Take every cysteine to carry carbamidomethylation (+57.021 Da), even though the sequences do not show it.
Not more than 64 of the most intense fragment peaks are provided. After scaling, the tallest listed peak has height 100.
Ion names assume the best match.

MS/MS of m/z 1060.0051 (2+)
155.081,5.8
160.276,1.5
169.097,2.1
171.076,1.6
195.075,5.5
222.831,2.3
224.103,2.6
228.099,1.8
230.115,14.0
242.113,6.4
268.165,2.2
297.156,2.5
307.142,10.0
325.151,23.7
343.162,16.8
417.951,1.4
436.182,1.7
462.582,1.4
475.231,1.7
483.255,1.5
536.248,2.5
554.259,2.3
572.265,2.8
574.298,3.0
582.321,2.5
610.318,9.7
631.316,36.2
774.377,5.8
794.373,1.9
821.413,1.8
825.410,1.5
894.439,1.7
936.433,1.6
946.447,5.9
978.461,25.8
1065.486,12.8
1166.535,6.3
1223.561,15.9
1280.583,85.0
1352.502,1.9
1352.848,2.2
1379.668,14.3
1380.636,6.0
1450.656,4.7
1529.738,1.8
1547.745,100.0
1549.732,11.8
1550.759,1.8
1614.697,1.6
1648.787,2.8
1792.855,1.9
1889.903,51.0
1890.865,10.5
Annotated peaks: y17 at 1547.745, y14 at 1280.583, y21 at 1889.903, y7 at 631.316, y10 at 978.461, int(PGST) at 343.162, y13 at 1223.561, y15 at 1379.668, b2 at 230.115, y11 at 1065.486, int(PGS) at 242.113, y12 at 1166.535, int(PG) at 155.081, y17^2 at 774.377, b6 at 572.265, y18 at 1648.787, int(PGS-H2O) at 224.103, b6-H2O at 554.259, int(PAV) at 268.165, int(PA) at 169.097, y8 at 794.373, y20 at 1792.855, y17-H2O at 1529.738, b9-H2O at 821.413, b11-NH3 at 936.433, int(PAVGGT) at 483.255
Ranking: {"TQPGSTPAVGGTSPSYPSTGGGR": 0.99}
PTMs: none
Chemical formula: C88H139N27O34
Calculated monoisotopic mass: 2117.9978 Da
Error: -1.0 ppm
Explained intensity: 77%
Bond coverage: 12 of 22
Protein: K Homology domain-containing protein (BJF96_g4430, A0A2J8E6H0)
Organism: Verticillium dahliae
Measured neutral mass: 2117.996 Da
Residues the ladder does not order: T1-Q2, G4-S5, P7-A8, P14-S15, P17-R23

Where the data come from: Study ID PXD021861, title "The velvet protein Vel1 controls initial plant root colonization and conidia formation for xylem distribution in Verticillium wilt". Sample source (organism): Verticillium dahliae JR2. The sample: strain: JR2; material: mycelium; medium: potato dextrose medium; time: 72 h growth; extract: GFP-Trap affinity pull-down. Digestion of the proteins employed trypsin. Acquisition was done on Q Exactive HF. Where isotope peaks gave a fragment's charge, it was converted to its singly charged m/z.